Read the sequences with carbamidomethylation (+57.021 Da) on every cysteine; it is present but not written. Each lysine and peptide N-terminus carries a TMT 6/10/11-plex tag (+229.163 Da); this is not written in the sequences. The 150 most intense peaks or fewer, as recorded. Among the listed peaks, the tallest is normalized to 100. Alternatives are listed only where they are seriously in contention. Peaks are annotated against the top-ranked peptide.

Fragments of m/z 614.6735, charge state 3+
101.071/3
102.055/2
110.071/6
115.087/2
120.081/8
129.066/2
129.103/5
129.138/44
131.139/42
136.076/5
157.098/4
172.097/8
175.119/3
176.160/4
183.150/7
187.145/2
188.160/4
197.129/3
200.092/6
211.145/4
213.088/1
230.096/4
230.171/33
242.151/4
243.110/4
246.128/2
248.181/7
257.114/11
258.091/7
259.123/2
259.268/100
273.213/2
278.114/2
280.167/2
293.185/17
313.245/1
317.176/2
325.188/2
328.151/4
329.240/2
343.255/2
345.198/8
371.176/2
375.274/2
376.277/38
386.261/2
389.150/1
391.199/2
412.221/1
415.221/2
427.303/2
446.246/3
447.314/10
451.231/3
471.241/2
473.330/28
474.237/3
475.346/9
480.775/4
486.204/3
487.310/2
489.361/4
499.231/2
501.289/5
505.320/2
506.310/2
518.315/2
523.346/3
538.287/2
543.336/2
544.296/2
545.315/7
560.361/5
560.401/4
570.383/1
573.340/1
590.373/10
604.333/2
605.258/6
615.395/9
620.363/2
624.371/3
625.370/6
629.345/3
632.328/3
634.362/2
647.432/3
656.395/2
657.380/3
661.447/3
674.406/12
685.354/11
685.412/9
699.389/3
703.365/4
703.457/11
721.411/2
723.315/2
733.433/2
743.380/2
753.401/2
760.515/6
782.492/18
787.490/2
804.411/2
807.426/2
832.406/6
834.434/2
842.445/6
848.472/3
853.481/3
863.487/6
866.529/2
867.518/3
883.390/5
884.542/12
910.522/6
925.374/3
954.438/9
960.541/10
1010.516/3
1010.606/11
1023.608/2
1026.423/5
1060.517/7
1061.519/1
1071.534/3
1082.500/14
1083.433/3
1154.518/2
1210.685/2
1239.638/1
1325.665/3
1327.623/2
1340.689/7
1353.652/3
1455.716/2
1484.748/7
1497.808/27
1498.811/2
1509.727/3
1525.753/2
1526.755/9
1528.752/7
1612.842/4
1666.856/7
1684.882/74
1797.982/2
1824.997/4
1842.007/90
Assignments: 376.28: y1 +K | 489.36: y2 +I | 560.40: y3 +A | 647.43: y4 +S | 760.52: y5 +L | 1010.61: y7 +ID(na) | 1210.69: y9 +AE | 1497.81: y11 +TW | 345.20: b1 +D | 446.25: b2 +T | 632.33: b3 +W | 703.37: b4 +A | 832.41: b5 +E | 1082.50: b7 +ID(na) | 1353.65: b10 +LSA | 685.35: b4-H2O | 604.33: a3 | 804.41: a5 | 1325.67: a10 | 1842.01: precursor | 102.06: imm(E) | 230.17: whole tag | 129.14: tag reporter | 131.14: tag reporter | 1498.81: y11 iso1
Top hit: DTWAEIDLSAIK plus a sodium ion in place of a proton (+21.982 Da), site not determined, probability 90%
Protein's organism: Bacillus subtilis

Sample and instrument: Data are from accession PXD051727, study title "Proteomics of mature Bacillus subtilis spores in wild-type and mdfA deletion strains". Species sampled: Bacillus subtilis PY79. Sample conditions: strain: PY79; material: mature spores; extract: high pH reversed-phase peptide fraction; fraction: 4. The sample was digested using trypsin. Run on Orbitrap Fusion.